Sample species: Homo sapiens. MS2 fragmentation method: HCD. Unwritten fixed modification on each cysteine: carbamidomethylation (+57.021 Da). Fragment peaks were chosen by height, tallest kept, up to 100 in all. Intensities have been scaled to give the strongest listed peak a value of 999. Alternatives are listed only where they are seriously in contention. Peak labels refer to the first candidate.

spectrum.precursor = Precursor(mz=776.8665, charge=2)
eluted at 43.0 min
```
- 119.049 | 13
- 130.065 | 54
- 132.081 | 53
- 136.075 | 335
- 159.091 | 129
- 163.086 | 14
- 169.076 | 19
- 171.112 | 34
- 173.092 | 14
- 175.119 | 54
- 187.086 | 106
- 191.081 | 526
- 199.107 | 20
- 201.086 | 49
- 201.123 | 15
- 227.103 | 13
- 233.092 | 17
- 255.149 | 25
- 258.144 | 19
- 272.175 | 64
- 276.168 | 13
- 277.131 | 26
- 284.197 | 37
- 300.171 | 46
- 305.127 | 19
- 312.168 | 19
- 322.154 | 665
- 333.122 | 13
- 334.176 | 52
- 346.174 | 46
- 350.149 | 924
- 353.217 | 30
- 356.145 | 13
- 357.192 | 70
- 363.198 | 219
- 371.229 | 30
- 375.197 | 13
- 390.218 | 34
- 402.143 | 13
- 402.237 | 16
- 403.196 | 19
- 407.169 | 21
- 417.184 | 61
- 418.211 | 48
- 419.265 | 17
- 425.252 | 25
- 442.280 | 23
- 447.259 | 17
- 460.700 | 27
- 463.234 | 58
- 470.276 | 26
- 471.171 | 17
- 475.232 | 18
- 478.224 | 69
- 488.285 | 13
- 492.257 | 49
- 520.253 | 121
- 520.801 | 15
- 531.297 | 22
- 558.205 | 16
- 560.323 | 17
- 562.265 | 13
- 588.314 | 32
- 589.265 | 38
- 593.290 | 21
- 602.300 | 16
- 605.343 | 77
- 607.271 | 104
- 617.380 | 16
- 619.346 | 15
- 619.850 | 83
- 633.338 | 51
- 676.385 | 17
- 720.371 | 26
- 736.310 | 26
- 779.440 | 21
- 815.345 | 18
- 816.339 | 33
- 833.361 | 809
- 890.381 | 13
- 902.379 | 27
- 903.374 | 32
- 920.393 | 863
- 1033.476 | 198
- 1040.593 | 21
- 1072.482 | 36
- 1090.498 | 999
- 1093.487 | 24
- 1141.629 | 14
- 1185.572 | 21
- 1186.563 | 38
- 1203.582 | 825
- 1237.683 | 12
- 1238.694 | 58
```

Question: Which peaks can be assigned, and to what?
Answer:
175.119 → y(1) +R
276.168 → y(2) +T
363.198 → y(3) +S
478.224 → y(4) +D
607.271 → y(5) +E
736.310 → y(6) +E
833.361 → y(7) +P
417.184 → y(7)++
920.393 → y(8) +S
460.700 → y(8)++
1033.476 → y(9) +L
1090.498 → y(10) +G
1203.582 → y(11) +L
602.300 → y(11)++
350.149 → b(2) +YW
463.234 → b(3) +L
520.253 → b(4) +G
633.338 → b(5) +L
720.371 → b(6) +S
346.174 → y(3)-NH3
815.345 → y(7)-H2O
816.339 → y(7)-NH3
902.379 → y(8)-H2O
903.374 → y(8)-NH3
1072.482 → y(10)-H2O
1185.572 → y(11)-H2O
1186.563 → y(11)-NH3
593.290 → y(11)-H2O++
322.154 → a(2)
492.257 → a(4)
605.343 → a(5)
171.112 → internal-LG
199.107 → internal-PE-CO
201.123 → internal-LS
227.103 → internal-PE
258.144 → internal-GLS
272.175 → internal-WL-CO
284.197 → internal-LGL
300.171 → internal-WL
356.145 → internal-PEE
357.192 → internal-WLG
371.229 → internal-LGLS
470.276 → internal-WLGL
471.171 → internal-PEED
558.205 → internal-PEEDS
136.075 → immonium Y
159.091 → immonium W

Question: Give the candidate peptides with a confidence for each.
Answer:
1) YWLGLSPEEDSTR | 99%

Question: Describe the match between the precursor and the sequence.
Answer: Error -1.3 ppm vs. calculated m/z 776.8675.

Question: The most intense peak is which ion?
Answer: It is y(10) at m/z 1090.498: the last 10 residues (GLSPEEDSTR), charge 1+.

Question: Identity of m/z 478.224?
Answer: Ion y(4) is the peak at m/z 478.224: the last 4 residues (DSTR), charge 1+.

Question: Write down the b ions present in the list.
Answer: b2, b3, b4, b5 and b6.